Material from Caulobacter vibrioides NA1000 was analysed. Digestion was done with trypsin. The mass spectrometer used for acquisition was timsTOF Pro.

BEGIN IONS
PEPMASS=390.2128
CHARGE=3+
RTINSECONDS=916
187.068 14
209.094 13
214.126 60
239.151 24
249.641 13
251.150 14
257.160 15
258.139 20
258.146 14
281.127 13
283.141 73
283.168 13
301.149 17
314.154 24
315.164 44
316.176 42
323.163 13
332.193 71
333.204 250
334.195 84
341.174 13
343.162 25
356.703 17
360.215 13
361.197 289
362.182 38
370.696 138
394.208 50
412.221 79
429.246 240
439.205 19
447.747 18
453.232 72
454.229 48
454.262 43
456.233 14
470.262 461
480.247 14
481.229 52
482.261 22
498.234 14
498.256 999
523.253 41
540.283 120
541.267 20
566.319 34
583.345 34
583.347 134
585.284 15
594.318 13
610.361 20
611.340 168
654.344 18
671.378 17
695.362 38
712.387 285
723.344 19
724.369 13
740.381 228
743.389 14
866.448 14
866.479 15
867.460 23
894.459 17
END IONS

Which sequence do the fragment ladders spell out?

The neutral mass calculated from the precursor m/z 390.2128 and charge 3+ is 1167.617 Da.

Take water plus a proton (19.018) as the start and read the y series from the C-terminus:
y? 332.193: +313.175 = a gap of unknown composition
y? 429.246: +97.053 = P
y? 671.378: +242.132 = perhaps E + L/I, or K + N (order unknown)
What remains between the final y ion and the whole peptide (MH+)? 497.25 = a gap of unknown composition

b series (read from the N-terminus; start 1.007, a proton):
b2 214.126: +213.119 = perhaps G + R, or N + V (order unknown)
b3 361.197: +147.071 = F
b4 498.256: +137.059 = H
b5 611.340: +113.084 = L/I
b6 740.381: +129.041 = E
b8 894.459: +154.078 = perhaps G + P (order unknown)
From the final b ion to the full peptide (MH+, water subtracted): 256.15 = perhaps K + Q (order unknown)

The complement of y 332.193 lies 57.02 from b 894.459: G

Combined: [213.119]FHLEPG[256.15]. These steps give only the mass of each gap. I and L are not distinguished.

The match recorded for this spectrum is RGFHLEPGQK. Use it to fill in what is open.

- RG: calculated 213.123, observed 213.119
- QK: calculated 256.154, observed 256.15
Calculated mass 1167.615 Da; observed 1167.617 Da.

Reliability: 0.99
Assignments: 214.126 = b_2, 251.150 = int. HL, 257.160 = y_2-18, 258.146 = y_2-17, 283.141 = int. PGQ, 315.164 = y_3-17, 332.193 = y_3, 333.204 = a_3, 361.197 = b_3, 362.182 = b_6-17^2, 370.696 = b_6^2, 412.221 = y_4-17, 429.246 = y_4, 470.262 = a_4, 480.247 = b_4-18, 481.229 = b_4-17, 498.256 = b_4, 540.283 = y_5-18, 541.267 = y_5-17, 583.345 = a_5, 594.318 = b_5-17, 611.340 = b_5, 654.344 = y_6-17, 671.378 = y_6, 712.387 = a_6, 740.381 = b_6, 894.459 = b_8